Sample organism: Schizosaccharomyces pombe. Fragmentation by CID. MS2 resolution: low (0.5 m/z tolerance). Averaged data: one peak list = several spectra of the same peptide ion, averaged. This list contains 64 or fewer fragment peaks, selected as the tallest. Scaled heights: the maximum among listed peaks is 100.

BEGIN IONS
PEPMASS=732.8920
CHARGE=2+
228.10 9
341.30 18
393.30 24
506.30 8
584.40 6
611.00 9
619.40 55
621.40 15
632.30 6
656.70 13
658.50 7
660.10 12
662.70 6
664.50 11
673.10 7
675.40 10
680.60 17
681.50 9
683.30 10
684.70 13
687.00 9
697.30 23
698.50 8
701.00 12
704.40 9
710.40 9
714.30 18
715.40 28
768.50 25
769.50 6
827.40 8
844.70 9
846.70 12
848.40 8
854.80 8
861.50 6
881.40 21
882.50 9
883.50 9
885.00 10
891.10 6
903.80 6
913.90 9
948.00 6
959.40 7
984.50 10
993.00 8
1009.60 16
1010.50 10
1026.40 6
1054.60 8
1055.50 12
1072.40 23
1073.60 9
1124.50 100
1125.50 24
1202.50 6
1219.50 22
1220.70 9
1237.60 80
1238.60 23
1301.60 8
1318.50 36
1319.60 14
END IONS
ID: NIIDQLM[+15.9949]DLFVK [99%]
Elemental formula: C66H109N15O20S
Protein's organism: Schizosaccharomyces pombe
Order not shown by the fragments: N1-I2
Peak assignments:
393.30 y3
506.30 y4
621.40 y5
768.50 y6
881.40 y7
1009.60 y8
1124.50 y9
1237.60 y10
619.40 y10 2+
228.10 b2
341.30 b3
584.40 b5
697.30 b6
959.40 b8
1072.40 b9
1219.50 b10
1318.50 b11
827.40 b7-NH3
1054.60 b9-H2O
1055.50 b9-NH3
1202.50 b10-NH3
1301.60 b11-NH3
769.50 y6 isotope
882.50 y7 isotope
1010.50 y8 isotope
1073.60 b9 isotope
1125.50 y9 isotope
1220.70 b10 isotope
1238.60 y10 isotope
1319.60 b11 isotope